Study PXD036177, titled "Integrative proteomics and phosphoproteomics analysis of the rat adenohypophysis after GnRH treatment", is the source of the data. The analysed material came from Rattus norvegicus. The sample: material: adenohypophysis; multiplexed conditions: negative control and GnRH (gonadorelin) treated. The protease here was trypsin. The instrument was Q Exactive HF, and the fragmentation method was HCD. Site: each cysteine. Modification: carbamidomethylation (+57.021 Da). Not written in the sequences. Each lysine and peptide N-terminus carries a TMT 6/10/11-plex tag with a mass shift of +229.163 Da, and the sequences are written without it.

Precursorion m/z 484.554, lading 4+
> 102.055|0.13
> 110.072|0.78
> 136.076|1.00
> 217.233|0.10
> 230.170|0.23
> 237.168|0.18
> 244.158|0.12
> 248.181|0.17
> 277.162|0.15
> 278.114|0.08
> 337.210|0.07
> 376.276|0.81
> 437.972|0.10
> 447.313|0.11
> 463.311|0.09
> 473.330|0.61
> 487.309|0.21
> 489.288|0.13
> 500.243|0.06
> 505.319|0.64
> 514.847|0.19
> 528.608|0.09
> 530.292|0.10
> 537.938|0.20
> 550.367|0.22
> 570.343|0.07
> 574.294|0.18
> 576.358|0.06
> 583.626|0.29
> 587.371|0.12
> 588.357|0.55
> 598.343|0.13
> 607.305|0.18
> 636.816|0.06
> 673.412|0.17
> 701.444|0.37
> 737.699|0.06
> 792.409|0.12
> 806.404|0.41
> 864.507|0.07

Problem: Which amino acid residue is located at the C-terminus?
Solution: K, that is, lysine.

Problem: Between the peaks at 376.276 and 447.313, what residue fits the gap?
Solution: Gap: 71.037 | Match: alanine (A) | Residue mass: 71.037

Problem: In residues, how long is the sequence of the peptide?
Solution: Number of residues: 11.

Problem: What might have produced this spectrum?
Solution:
* KIISQAYPEAK [near certain]

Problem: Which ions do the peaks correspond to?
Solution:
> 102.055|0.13 Imm-E
> 110.072|0.78 ?
> 136.076|1.00 Imm-Y
> 217.233|0.10 ?
> 230.170|0.23 whole tag
> 237.168|0.18 ?
> 244.158|0.12 ?
> 248.181|0.17 ?
> 277.162|0.15 ?
> 278.114|0.08 ?
> 337.210|0.07 y4 2+
> 376.276|0.81 y1
> 437.972|0.10 ?
> 447.313|0.11 y2
> 463.311|0.09 ?
> 473.330|0.61 ?
> 487.309|0.21 ?
> 489.288|0.13 ?
> 500.243|0.06 ?
> 505.319|0.64 ?
> 514.847|0.19 b5 2+
> 528.608|0.09 ?
> 530.292|0.10 ?
> 537.938|0.20 ?
> 550.367|0.22 b6 2+
> 570.343|0.07 ?
> 574.294|0.18 ?
> 576.358|0.06 y3
> 583.626|0.29 ?
> 587.371|0.12 ?
> 588.357|0.55 ?
> 598.343|0.13 ?
> 607.305|0.18 ?
> 636.816|0.06 ?
> 673.412|0.17 y4
> 701.444|0.37 ?
> 737.699|0.06 ?
> 792.409|0.12 ?
> 806.404|0.41 ?
> 864.507|0.07 ?

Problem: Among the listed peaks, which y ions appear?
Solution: y1, y2, y3 and y4.

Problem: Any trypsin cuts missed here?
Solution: Yes, 1: after K1.